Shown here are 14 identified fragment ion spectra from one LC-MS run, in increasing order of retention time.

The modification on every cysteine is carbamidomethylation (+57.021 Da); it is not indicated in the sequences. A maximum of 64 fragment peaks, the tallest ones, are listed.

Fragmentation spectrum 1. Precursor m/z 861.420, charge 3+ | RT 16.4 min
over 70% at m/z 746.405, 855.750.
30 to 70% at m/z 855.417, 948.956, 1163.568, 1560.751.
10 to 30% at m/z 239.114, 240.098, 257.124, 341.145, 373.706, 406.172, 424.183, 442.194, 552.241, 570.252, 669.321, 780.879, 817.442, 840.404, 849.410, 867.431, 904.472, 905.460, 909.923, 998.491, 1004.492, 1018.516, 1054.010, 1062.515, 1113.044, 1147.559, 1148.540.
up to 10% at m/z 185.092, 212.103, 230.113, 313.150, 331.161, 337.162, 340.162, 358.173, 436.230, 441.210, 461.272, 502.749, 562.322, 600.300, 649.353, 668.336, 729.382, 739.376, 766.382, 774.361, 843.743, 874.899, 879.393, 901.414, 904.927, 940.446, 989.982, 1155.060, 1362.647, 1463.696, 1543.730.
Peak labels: 461.27 = y4, 562.32 = y5 +T, 649.35 = y6 +S, 746.41 = y7 +P, 373.71 = y7(2+), 817.44 = y8 +A, 904.47 = y9 +S, 1018.52 = y10 +N, 1147.56 = y11 +E, 1362.65 = y13 +SQ, 1463.70 = y14 +T, 1560.75 = y15 +P, 780.88 = y15(2+), 849.41 = y16(2+) +H, 948.96 = y18(2+) +AQ, 998.49 = y19(2+) +V, 1062.52 = y20(2+) +Q, 1113.04 = y21(2+) +T, 1163.57 = y22(2+) +T, 257.12 = b2 +QQ, 358.17 = b3 +T, 729.38 = y7-NH3, 1543.73 = y15-NH3, 840.40 = y16-H2O(2+), 904.93 = y17-NH3(2+), 940.45 = y18-NH3(2+), 989.98 = y19-NH3(2+), 1054.01 = y20-NH3(2+), 1155.06 = y22-NH3(2+), 239.11 = b2-H2O, 240.10 = b2-NH3, 340.16 = b3-H2O, 341.15 = b3-NH3, 441.21 = b4-H2O, 442.19 = b4-NH3, 570.25 = b5-NH3, 668.34 = b6-H2O, 669.32 = b6-NH3, 739.38 = b7-H2O, 867.43 = b8-H2O, 1004.49 = b9-H2O, 502.75 = b9-H2O(2+), 774.36 = b14-NH3(2+), 874.90 = b16-NH3(2+), 909.92 = b17-H2O(2+), 855.42 = parent-H2O(3+), 855.75 = parent-NH3(3+), 185.09 = internal PS, 212.10 = internal QT-H2O, 230.11 = internal QT, 313.15 = internal QTT-H2O, 331.16 = internal QTT, 337.16 = internal AQH, 436.23 = internal VAQH, 600.30 = internal PSTSNL
First choice: QQTTQVAQHPTSQENSAPSTSNLK [confident]
Chemical formula: C105H172N34O42
Backbone bonds with an ion: 17 of 23
From protein: Porin (GPY51_15790, A0A6L9JQD4)
Precursor neutral mass: 2581.238 Da
Order taken from the database: A7-Q8, S12-Q13, S21-K24

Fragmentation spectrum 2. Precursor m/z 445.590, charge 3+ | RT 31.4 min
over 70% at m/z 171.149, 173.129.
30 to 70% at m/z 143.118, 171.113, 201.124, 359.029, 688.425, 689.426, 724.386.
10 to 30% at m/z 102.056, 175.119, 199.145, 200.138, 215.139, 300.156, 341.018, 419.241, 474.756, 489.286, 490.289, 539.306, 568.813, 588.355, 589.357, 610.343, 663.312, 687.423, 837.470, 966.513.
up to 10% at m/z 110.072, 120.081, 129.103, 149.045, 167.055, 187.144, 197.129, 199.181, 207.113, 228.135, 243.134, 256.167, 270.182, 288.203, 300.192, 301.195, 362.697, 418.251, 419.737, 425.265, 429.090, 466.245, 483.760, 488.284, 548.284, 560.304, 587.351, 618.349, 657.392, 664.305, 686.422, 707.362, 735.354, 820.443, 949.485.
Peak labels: 175.12 = y1 +R, 288.20 = y2 +I, 425.27 = y3 +H, 539.31 = y4 +N, 610.34 = y5 +A, 724.39 = y6 +N, 362.70 = y6(2+), 837.47 = y7 +I, 419.24 = y7(2+), 966.51 = y8 +E, 483.76 = y8(2+), 568.81 = y10(2+) +GL, 618.35 = y11(2+) +V, 199.15 = b2 +VV, 256.17 = b3 +G, 707.36 = y6-NH3, 820.44 = y7-NH3, 949.49 = y8-NH3, 474.76 = y8-H2O(2+), 560.30 = y10-NH3(2+), 171.15 = a2, 270.18 = internal VGL, 300.16 = internal GLE, 102.06 = imm(E), 110.07 = imm(H), 419.74 = y7(2+) M+1
First choice: VVGLEINANHIR [confident]
Chemical formula: C58H99N19O17
Backbone bonds with an ion: 11 of 11
From protein: 1,4-dihydroxy-2-naphthoyl-CoA hydrolase (menI, A0A6L9JEM7)
Precursor neutral mass: 1333.748 Da
Order taken from the database: none

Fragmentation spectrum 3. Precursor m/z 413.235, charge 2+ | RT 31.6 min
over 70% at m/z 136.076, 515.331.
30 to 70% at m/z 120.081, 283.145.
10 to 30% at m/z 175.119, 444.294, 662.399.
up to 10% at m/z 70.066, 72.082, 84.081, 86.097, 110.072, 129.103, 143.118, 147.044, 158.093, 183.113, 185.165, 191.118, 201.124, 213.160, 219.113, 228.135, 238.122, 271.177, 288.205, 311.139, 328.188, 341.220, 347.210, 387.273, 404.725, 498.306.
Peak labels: 175.12 = y1 +R, 288.21 = y2 +I, 387.27 = y3 +V, 444.29 = y4 +G, 515.33 = y5 +A, 662.40 = y6 +F, 311.14 = b2 +YF, 158.09 = y1-NH3, 271.18 = y2-NH3, 498.31 = y5-NH3, 283.15 = a2, 404.73 = parent-NH3(2+), 185.17 = internal VI-CO, 191.12 = internal FA-CO, 213.16 = internal VI, 219.11 = internal FA, 228.14 = internal AGV, 341.22 = internal AGVI, 72.08 = imm(V), 86.10 = imm(L/I), 120.08 = imm(F), 136.08 = imm(Y)
First choice: YFAGVIR [confident]
Chemical formula: C40H60N10O9
Backbone bonds with an ion: 6 of 6
From protein: Aldehyde dehydrogenase family protein (GPY51_05675, A0A6L9JKY3)
Precursor neutral mass: 824.455 Da
Order taken from the database: none

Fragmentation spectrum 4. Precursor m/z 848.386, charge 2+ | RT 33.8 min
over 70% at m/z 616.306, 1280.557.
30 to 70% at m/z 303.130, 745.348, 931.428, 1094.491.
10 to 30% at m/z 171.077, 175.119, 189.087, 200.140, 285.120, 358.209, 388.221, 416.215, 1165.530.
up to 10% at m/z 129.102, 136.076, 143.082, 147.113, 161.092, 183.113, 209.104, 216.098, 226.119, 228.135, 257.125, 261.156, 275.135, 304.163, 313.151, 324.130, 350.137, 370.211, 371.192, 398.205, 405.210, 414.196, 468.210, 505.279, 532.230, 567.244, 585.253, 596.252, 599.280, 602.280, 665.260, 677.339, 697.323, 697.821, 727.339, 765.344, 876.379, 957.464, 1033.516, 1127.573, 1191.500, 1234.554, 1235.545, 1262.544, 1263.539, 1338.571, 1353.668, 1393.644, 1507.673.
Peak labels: 147.11 = y1 +K, 261.16 = y3 +GG, 358.21 = y4 +P, 505.28 = y5 +F, 1033.52 = y10, 209.10 = b2 +HA, 324.13 = b3 +D, 532.23 = b5 +AH, 876.38 = b9, 1191.50 = b11 +WE, 596.25 = b11(2+), 1338.57 = b12 +F, 129.10 = y1-H2O, 616.31 = y6-H2O
First choice: HADAHMGGVWEFPGGK [confident]
Chemical formula: C76H106N22O21S
Backbone bonds with an ion: 9 of 15
From protein: 8-oxo-dGTP diphosphatase (mutT, A0A6L9JHN7)
Precursor neutral mass: 1694.757 Da
Order taken from the database: H1-A2, A4-H5, G7-V9, W10-E11

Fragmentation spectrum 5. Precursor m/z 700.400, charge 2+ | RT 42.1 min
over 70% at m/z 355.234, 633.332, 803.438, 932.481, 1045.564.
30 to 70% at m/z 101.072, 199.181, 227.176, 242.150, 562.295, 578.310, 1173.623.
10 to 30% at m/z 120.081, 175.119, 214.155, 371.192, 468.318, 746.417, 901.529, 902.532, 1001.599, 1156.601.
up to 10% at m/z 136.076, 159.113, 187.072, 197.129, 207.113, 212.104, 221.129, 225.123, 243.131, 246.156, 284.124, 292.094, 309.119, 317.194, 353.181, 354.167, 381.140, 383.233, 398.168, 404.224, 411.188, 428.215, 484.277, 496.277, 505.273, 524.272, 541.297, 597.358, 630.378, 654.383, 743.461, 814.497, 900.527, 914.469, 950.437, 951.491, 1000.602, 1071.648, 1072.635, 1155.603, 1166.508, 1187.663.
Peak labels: 175.12 = y1 +R, 246.16 = y2 +A, 317.19 = y3 +A, 404.22 = y4 +S, 505.27 = y5 +T, 562.30 = y6 +G, 633.33 = y7 +A, 746.42 = y8 +I, 803.44 = y9 +G, 932.48 = y10 +E, 1045.56 = y11 +L, 1173.62 = y12 +Q, 227.18 = b2 +II, 355.23 = b3 +Q, 468.32 = b4 +L, 597.36 = b5 +E, 654.38 = b6 +G, 914.47 = y10-H2O, 1155.60 = y12-H2O, 1156.60 = y12-NH3, 578.31 = y12-H2O(2+), 199.18 = a2, 187.07 = internal EG, 214.16 = internal IQ-CO, 225.12 = internal LE-H2O, 242.15 = internal IQ, 243.13 = internal LE, 353.18 = internal QLE-H2O, 371.19 = internal QLE, 428.22 = internal QLEG, 484.28 = internal IQLE, 101.07 = imm(Q)
First choice: IIQLEGIAGTSAAR [confident]
Chemical formula: C60H106N18O20
Backbone bonds with an ion: 12 of 13
From protein: Ribose import binding protein RbsB (rbsB, A0A6L9JT43)
Precursor neutral mass: 1398.785 Da
Order taken from the database: none

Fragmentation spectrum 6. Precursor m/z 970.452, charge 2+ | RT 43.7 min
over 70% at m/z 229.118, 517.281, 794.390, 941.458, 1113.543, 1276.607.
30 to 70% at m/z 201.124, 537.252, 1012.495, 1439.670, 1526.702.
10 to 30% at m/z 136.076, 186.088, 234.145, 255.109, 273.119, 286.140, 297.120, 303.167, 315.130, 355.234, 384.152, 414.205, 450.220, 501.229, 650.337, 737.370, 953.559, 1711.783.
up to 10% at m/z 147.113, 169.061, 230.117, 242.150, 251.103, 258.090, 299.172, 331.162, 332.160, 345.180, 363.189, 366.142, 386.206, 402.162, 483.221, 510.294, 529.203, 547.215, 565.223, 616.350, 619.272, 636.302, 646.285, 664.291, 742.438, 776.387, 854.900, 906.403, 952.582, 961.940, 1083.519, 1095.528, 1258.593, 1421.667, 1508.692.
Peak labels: 147.11 = y1 +K, 234.15 = y2 +S, 363.19 = y3 +E, 450.22 = y4 +S, 537.25 = y5 +S, 650.34 = y6 +L, 737.37 = y7 +S, 794.39 = y8 +G, 941.46 = y9 +F, 1012.50 = y10 +A, 1113.54 = y11 +T, 1276.61 = y12 +Y, 1439.67 = y13 +Y, 1526.70 = y14 +S, 1711.78 = y16 +GQ, 229.12 = b2 +VE, 286.14 = b3 +G, 501.23 = b5 +QS, 664.29 = b6 +Y, 345.18 = y3-H2O, 1095.53 = y11-H2O, 1258.59 = y12-H2O, 1421.67 = y13-H2O, 1508.69 = y14-H2O, 483.22 = b5-H2O, 646.29 = b6-H2O, 201.12 = a2, 636.30 = a6, 961.94 = parent-NH3(2+), 186.09 = internal GQ, 251.10 = internal SY, 255.11 = internal GQS-H2O, 273.12 = internal GQS, 297.12 = internal EGQ-H2O, 315.13 = internal EGQ, 402.16 = internal EGQS, 136.08 = imm(Y), 230.12 = b2 M+1
First choice: VEGQSYYTAFGSLSSESK [confident]
Chemical formula: C85H126N20O32
Backbone bonds with an ion: 16 of 17
From protein: DUF2170 family protein (GPY51_15465, A0A6L9JUE0)
Precursor neutral mass: 1938.889 Da
Order taken from the database: V1-E2

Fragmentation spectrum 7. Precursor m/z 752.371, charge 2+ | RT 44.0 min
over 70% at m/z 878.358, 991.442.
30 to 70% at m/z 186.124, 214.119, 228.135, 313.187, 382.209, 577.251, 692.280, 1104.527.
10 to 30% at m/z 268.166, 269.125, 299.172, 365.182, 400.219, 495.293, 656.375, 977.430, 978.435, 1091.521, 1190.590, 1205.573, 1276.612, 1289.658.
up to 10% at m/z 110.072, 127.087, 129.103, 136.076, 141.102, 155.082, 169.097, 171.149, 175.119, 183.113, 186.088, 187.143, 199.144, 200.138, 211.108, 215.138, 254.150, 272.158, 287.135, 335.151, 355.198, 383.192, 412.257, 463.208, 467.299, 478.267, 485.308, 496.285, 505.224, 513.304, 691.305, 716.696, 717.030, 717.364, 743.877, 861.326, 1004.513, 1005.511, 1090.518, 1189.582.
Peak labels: 175.12 = y1 +R, 335.15 = y2 +C, 463.21 = y3 +Q, 577.25 = y4 +N, 692.28 = y5 +D, 878.36 = y6 +W, 991.44 = y7 +I, 1104.53 = y8 +I, 1205.57 = y9 +T, 1276.61 = y10 +A, 228.14 = b2 +LN, 299.17 = b3 +A, 400.22 = b4 +T, 513.30 = b5 +I, 861.33 = y6-NH3, 211.11 = b2-NH3, 382.21 = b4-H2O, 383.19 = b4-NH3, 495.29 = b5-H2O, 200.14 = a2, 485.31 = a5, 186.09 = internal NA, 187.14 = internal TI-CO, 215.14 = internal TI, 269.13 = internal NAT-H2O, 287.14 = internal NAT
First choice: LNATIIWDNQCR [confident]
Chemical formula: C64H102N20O20S
Backbone bonds with an ion: 10 of 11
From protein: Formimidoylglutamase (hutG, P60110)
Precursor neutral mass: 1502.727 Da
Order taken from the database: L1-N2
Likely also present: NVVVLGTQWGDEGK, 2+, precursor 751.39. Ions: 214.12 = b2, 313.19 = b3, 412.26 = b4, 505.22 = y5, 691.31 = y6, 977.43 = y9, 1090.52 = y10, 1189.58 = y11

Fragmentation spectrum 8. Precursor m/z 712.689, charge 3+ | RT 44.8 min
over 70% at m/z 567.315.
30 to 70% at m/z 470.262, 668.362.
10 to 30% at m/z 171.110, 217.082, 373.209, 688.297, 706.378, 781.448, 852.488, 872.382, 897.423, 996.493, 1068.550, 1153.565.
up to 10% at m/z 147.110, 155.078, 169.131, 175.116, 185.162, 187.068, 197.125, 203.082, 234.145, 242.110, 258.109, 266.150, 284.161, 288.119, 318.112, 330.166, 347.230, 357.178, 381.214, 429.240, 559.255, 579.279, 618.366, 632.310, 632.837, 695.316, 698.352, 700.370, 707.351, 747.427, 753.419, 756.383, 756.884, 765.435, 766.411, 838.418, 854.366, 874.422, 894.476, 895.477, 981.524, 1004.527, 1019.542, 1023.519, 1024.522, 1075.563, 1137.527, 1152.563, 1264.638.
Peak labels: 147.11 = y1 +K, 373.21 = y3 +PE, 470.26 = y4 +P, 567.32 = y5 +P, 284.16 = y5(2+), 668.36 = y6 +T, 781.45 = y7 +L, 852.49 = y8 +A, 981.52 = y9 +E, 1068.55 = y10 +S, 632.84 = y12(2+) +PV, 171.11 = b2 +AV, 357.18 = b4 +GE, 559.26 = b6 +MA, 688.30 = b7 +E, 872.38 = b9 +PS, 854.37 = b9-H2O, 1137.53 = b12-H2O, 169.13 = internal PV-CO, 187.07 = internal GE, 197.13 = internal PV, 203.08 = internal MA, 217.08 = internal SE, 288.12 = internal SEA, 318.11 = internal GEM, 381.21 = internal PSPV
First choice: AVGEMAEPSPVSEALTPPPEK [confident]
Chemical formula: C93H150N22O33S
Backbone bonds with an ion: 14 of 20
From protein: Dihydrolipoamide acetyltransferase component of pyruvate dehydrogenase complex (GPY51_15775, A0A6L9JTY4)
Precursor neutral mass: 2135.045 Da
Order taken from the database: A1-V2, G3-E4, M5-A6, P8-S9, P10-V11, P19-E20

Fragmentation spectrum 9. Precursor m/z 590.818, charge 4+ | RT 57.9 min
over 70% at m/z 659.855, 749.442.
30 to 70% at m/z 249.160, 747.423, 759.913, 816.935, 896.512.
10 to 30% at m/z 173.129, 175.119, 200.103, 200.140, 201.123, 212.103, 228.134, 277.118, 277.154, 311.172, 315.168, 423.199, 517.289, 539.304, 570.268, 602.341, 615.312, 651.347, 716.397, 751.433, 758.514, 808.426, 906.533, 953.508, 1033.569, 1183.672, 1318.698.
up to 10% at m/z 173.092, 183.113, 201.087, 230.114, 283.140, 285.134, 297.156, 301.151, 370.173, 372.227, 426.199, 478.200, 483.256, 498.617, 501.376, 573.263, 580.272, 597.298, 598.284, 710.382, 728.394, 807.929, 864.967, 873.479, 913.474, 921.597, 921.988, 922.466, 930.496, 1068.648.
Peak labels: 175.12 = y1 +R, 539.30 = y4 +NIH, 749.44 = y6 +PL, 896.51 = y7 +F, 1033.57 = y8 +H, 517.29 = y8(2+), 602.34 = y10(2+) +GI, 1318.70 = y11 +D, 659.86 = y11(2+), 716.40 = y12(2+) +I, 759.91 = y13(2+) +S, 816.94 = y14(2+) +N, 873.48 = y15(2+) +L, 930.50 = y16(2+) +N, 200.10 = b3 +AGA, 301.15 = b4 +T, 615.31 = b7 +SLN, 728.39 = b8 +L, 651.35 = y11-NH3(2+), 807.93 = y14-H2O(2+), 808.43 = y14-NH3(2+), 864.97 = y15-NH3(2+), 921.99 = y16-NH3(2+), 283.14 = b4-H2O, 370.17 = b5-H2O, 483.26 = b6-H2O, 597.30 = b7-H2O, 598.28 = b7-NH3, 710.38 = b8-H2O, 173.09 = internal AT, 173.13 = internal SL-CO, 183.11 = internal SL-H2O, 200.14 = internal LN-CO, 201.12 = internal SL, 212.10 = internal GAT-H2O, 228.13 = internal LN, 230.11 = internal GAT, 285.13 = internal HF, 297.16 = internal SLN-H2O, 315.17 = internal SLN, 423.20 = internal DGIH
First choice: AGATSLNLNSIDGIHFPLNIHR [confident]
Chemical formula: C104H166N32O31
Backbone bonds with an ion: 14 of 21
From protein: Uncharacterized protein (GPY51_05955, A0A6L9JKI9)
Precursor neutral mass: 2359.243 Da
Order taken from the database: A1-A3, S5-L6, G13-I14, P17-L18, N19-H21

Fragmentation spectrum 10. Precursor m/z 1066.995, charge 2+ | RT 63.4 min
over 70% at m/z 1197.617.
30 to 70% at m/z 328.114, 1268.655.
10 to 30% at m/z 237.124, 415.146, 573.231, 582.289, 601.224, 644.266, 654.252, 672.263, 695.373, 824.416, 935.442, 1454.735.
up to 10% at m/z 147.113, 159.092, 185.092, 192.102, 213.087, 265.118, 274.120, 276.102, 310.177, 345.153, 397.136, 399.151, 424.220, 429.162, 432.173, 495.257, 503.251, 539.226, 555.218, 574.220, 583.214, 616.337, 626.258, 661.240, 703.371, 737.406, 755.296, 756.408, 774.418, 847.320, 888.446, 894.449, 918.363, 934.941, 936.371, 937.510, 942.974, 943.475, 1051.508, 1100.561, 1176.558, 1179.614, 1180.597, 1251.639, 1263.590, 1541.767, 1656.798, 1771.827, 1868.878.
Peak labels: 147.11 = y1 +K, 310.18 = y2 +Y, 424.22 = y3 +N, 495.26 = y4 +A, 582.29 = y5 +S, 695.37 = y6 +L, 824.42 = y7 +E, 1100.56 = y9 +YL, 1197.62 = y10 +P, 1268.66 = y11 +A, 1454.74 = y12 +W, 1541.77 = y13 +S, 1656.80 = y14 +D, 1771.83 = y15 +D, 1868.88 = y16 +P, 934.94 = y16(2+), 265.12 = b2 +YT, 936.37 = b8, 1179.61 = y10-H2O, 1180.60 = y10-NH3, 1251.64 = y11-NH3, 574.22 = b5-H2O, 847.32 = b7-H2O, 918.36 = b8-H2O, 237.12 = a2, 185.09 = internal PD-CO, 213.09 = internal PD, 274.12 = internal SW, 328.11 = internal PDD, 345.15 = internal SWA, 415.15 = internal PDDS, 429.16 = internal TPDD, 503.25 = internal PYLE, 601.22 = internal PDDSW, 616.34 = internal PYLEL, 672.26 = internal PDDSWA, 703.37 = internal PYLELS, 159.09 = imm(W), 935.44 = y16(2+) M+1
First choice: YTPDDSWAPYLELSANYK [confident]
Chemical formula: C99H137N21O32
Backbone bonds with an ion: 15 of 17
From protein: MipA/OmpV family protein (GPY51_02305, A0A6L9JMX4)
Precursor neutral mass: 2131.975 Da
Order taken from the database: Y1-T2, Y10-L11

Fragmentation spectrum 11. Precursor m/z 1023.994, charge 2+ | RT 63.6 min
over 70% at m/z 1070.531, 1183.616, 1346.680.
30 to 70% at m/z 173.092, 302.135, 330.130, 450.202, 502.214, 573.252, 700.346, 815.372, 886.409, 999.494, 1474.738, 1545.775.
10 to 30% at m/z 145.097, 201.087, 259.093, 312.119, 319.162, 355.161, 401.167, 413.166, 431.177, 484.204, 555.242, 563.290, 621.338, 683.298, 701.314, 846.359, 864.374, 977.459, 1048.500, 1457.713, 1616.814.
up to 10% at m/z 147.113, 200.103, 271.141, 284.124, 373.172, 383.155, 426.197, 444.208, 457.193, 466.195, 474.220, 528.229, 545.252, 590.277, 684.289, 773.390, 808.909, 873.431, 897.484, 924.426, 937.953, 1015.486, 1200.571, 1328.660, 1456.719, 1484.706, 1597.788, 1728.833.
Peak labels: 147.11 = y1 +K, 319.16 = y3 +GD, 450.20 = y4 +M, 563.29 = y5 +I, 700.35 = y6 +H, 815.37 = y7 +D, 886.41 = y8 +A, 999.49 = y9 +L, 1070.53 = y10 +A, 1183.62 = y11 +L, 1346.68 = y12 +Y, 1474.74 = y13 +Q, 1545.78 = y14 +A, 773.39 = y14(2+), 1616.81 = y15 +A, 808.91 = y15(2+), 873.43 = y16(2+) +E, 937.95 = y17(2+) +E, 173.09 = b2 +TA, 302.14 = b3 +E, 431.18 = b4 +E, 502.21 = b5 +A, 573.25 = b6 +A, 701.31 = b7 +Q, 864.37 = b8 +Y, 977.46 = b9 +L, 1048.50 = b10 +A, 1484.71 = b14, 1597.79 = b15 +I, 1728.83 = b16 +M, 1328.66 = y12-H2O, 1456.72 = y13-H2O, 1457.71 = y13-NH3, 284.12 = b3-H2O, 413.17 = b4-H2O, 484.20 = b5-H2O, 555.24 = b6-H2O, 683.30 = b7-H2O, 684.29 = b7-NH3, 846.36 = b8-H2O, 145.10 = a2, 474.22 = a5, 545.25 = a6, 1015.49 = parent-NH3(2+), 200.10 = internal AQ, 201.09 = internal AE, 259.09 = internal EE, 271.14 = internal AAQ, 312.12 = internal AEE-H2O, 330.13 = internal AEE, 401.17 = internal AEEA
First choice: TAEEAAQYLALADHIMGDK [confident]
Chemical formula: C88H139N23O31S
Backbone bonds with an ion: 16 of 18
From protein: Deoxyribose-phosphate aldolase (deoC, Q7N932)
Precursor neutral mass: 2045.973 Da
Order taken from the database: T1-A2, G17-D18

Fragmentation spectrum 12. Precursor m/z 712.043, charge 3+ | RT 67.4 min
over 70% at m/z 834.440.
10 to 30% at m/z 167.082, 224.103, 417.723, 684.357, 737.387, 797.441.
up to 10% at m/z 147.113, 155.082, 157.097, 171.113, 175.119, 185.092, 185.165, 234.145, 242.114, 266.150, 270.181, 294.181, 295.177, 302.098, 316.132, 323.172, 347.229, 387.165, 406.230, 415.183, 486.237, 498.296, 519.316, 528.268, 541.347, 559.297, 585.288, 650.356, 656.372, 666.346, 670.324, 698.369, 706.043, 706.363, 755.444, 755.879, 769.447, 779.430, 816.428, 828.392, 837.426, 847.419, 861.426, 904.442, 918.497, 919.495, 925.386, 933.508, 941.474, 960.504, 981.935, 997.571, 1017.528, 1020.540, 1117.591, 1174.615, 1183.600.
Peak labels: 147.11 = y1 +K, 406.23 = y4 +GTT, 519.32 = y5 +L, 650.36 = y6 +M, 737.39 = y7 +S, 834.44 = y8 +P, 417.72 = y8(2+), 933.51 = y9 +V, 1020.54 = y10 +S, 1117.59 = y11 +P, 559.30 = y11(2+), 1174.62 = y12 +G, 157.10 = b2 +VG, 270.18 = b3 +I, 498.30 = b5 +LD, 684.36 = b7 +AD, 797.44 = b8 +I, 960.50 = b9 +Y, 1017.53 = b10 +G, 816.43 = y8-H2O, 666.35 = b7-H2O, 779.43 = b8-H2O, 1183.60 = b12-H2O, 769.45 = a8, 706.04 = parent-H2O(3+), 706.36 = parent-NH3(3+), 155.08 = internal GP, 167.08 = internal PS-H2O, 171.11 = internal GI, 185.09 = internal PS, 224.10 = internal GPS-H2O, 242.11 = internal GPS, 302.10 = internal DAD, 316.13 = internal PSM, 415.18 = internal LDAD, 486.24 = internal PSMLG
First choice: VGILDADIYGPSVPSMLGTTK [confident]
Chemical formula: C95H156N22O31S
Backbone bonds with an ion: 15 of 20
From protein: Iron-sulfur cluster carrier protein (apbC, A0A6L9JHI3)
Precursor neutral mass: 2133.107 Da
Order taken from the database: V1-G2, L4-D5, A6-D7, G18-T20

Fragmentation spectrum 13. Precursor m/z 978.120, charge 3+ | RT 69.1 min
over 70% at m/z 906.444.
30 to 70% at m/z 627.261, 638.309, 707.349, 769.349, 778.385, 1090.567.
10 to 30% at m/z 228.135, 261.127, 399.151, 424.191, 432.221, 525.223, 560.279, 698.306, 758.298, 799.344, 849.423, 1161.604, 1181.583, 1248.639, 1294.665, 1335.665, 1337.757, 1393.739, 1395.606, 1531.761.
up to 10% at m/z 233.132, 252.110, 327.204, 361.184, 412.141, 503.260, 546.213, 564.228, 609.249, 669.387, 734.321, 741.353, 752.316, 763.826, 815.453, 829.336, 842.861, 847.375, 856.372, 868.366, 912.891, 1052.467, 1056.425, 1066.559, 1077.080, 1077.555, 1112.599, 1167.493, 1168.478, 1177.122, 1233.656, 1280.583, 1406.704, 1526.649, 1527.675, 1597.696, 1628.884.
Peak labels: 361.18 = y3 +GER, 432.22 = y4 +A, 503.26 = y5 +A, 560.28 = y6 +G, 707.35 = y7 +F, 778.39 = y8 +A, 849.42 = y9 +A, 906.44 = y10 +G, 1090.57 = y12 +IA, 1161.60 = y13 +A, 1248.64 = y14 +S, 1335.67 = y15 +S, 1406.70 = y16 +A, 252.11 = b2 +NH, 412.14 = b3 +C, 525.22 = b4 +I, 638.31 = b5 +L, 769.35 = b6 +M, 1052.47 = b9 +PDA, 1167.49 = b10 +D, 1280.58 = b11 +L, 1395.61 = b12 +D, 698.31 = b12(2+), 1526.65 = b13 +M, 763.83 = b13(2+), 1597.70 = b14 +A, 799.34 = b14(2+), 842.86 = b15(2+) +S, 752.32 = b6-NH3, 912.89 = b17-H2O(2+), 741.35 = a6, 399.15 = internal PDAD, 627.26 = internal PDADLD, 1168.48 = b10 M+1, 1527.68 = b13 M+1
First choice: NHCILMPDADLDMASSAIAGAAFGAAGER [confident]
Chemical formula: C122H194N36O42S3
Backbone bonds with an ion: 22 of 28
From protein: methylmalonate-semialdehyde dehydrogenase (CoA acylating) (plu1806, Q7N5X3)
Precursor neutral mass: 2931.338 Da
Order taken from the database: N1-H2, P7-A9, I18-A19, G27-R29

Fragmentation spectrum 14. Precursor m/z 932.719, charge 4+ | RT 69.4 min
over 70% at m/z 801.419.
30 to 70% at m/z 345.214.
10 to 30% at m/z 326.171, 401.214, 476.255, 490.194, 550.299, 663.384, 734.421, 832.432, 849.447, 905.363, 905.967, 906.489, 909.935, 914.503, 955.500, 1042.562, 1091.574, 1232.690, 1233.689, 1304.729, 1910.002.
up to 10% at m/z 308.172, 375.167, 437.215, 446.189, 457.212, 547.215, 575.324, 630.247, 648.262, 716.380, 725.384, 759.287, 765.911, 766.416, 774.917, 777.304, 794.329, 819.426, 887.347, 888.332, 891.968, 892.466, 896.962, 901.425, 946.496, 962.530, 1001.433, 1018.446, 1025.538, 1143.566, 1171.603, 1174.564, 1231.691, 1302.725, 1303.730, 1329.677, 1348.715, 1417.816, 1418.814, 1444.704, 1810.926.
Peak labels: 345.21 = y3 +PTK, 476.26 = y4 +M, 575.32 = y5 +V, 801.42 = y7 +PE, 401.21 = y7(2+), 914.50 = y8 +I, 1042.56 = y9 +Q, 1171.60 = y10 +E, 1329.68 = y12 +GT, 1444.70 = y13 +D, 909.94 = y16(2+) +PNY, 308.17 = b3 +VAH, 437.22 = b4 +E, 550.30 = b5 +L, 663.38 = b6 +L, 734.42 = b7 +A, 849.45 = b8 +D, 962.53 = b9 +L, 1091.57 = b10 +E, 1348.72 = b12 +KE, 725.38 = b13(2+) +T, 774.92 = b14(2+) +V, 832.43 = b15(2+) +D, 1810.93 = b16 +F, 905.97 = b16(2+), 1910.00 = b17 +V, 955.50 = b17(2+), 1025.54 = y9-NH3, 901.43 = y16-NH3(2+), 716.38 = b13-H2O(2+), 765.91 = b14-H2O(2+), 896.96 = b16-H2O(2+), 946.50 = b17-H2O(2+), 326.17 = internal PEV, 375.17 = internal PNY, 457.21 = internal PEVM, 490.19 = internal PNYD, 547.22 = internal PNYDG, 648.26 = internal PNYDGT, 766.42 = b14-H2O(2+) M+1
First choice: VAHELLADLEKETVDFVPNYDGTEQIPEVMPTK [confident]
Chemical formula: C166H259N39O56S
Backbone bonds with an ion: 23 of 32
From protein: DNA gyrase subunit A (gyrA, A0A6L9JT02)
Precursor neutral mass: 3726.847 Da
Order taken from the database: V1-H3, K11-E12, P18-Y20, G22-T23, P27-E28, P31-K33

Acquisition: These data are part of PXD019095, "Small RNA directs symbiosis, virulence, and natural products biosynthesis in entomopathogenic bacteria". The sample derives from Photorhabdus laumondii. Proteins were subjected to digestion with trypsin. Measurements were performed with Q Exactive as the instrument.